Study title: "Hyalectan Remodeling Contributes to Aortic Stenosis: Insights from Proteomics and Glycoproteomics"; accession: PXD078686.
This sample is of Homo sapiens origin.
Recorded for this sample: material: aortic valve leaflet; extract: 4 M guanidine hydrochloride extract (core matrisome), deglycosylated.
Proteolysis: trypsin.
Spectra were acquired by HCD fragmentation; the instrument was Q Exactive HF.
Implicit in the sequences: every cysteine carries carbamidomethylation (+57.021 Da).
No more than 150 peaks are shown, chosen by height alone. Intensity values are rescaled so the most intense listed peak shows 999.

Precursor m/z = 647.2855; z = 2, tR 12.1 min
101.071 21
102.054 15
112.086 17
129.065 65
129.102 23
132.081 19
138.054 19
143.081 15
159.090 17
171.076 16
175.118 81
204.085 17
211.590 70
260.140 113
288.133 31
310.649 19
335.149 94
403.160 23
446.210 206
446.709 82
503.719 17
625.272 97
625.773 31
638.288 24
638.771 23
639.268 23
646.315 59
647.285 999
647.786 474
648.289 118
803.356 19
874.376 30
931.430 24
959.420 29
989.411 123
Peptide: TWDAAERECR
How sure: fairly high, 90%
PTMs: only the fixed ones; Chemical formula: C52H80N18O19S; Calculated monoisotopic mass: 1292.5568 Da; Bond coverage: 4 of 9; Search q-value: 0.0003; From protein: Versican core protein (VCAN, P13611); Protein positions: 3189-3198; Species: Homo sapiens; Order taken from the database: T1-W2, A4-E8
What each peak is: 102.054 = imm E; 112.086 = imm R-NH3; 143.081 = int. AA; 159.090 = imm W; 175.118 = y(1); 260.140 = a(2); 288.133 = b(2); 335.149 = y(2); 403.160 = b(3); 446.210 = y(7)++; 446.709 = y(7)++ iso1; 503.719 = y(8)++; 638.771 = parent-NH3++; 639.268 = parent-NH3++ iso1; 647.285 = parent++; 647.786 = parent++ iso1; 648.289 = parent++ iso2; 874.376 = y(7)-NH3; 931.430 = a(8); 959.420 = b(8); 989.411 = y(8)-NH3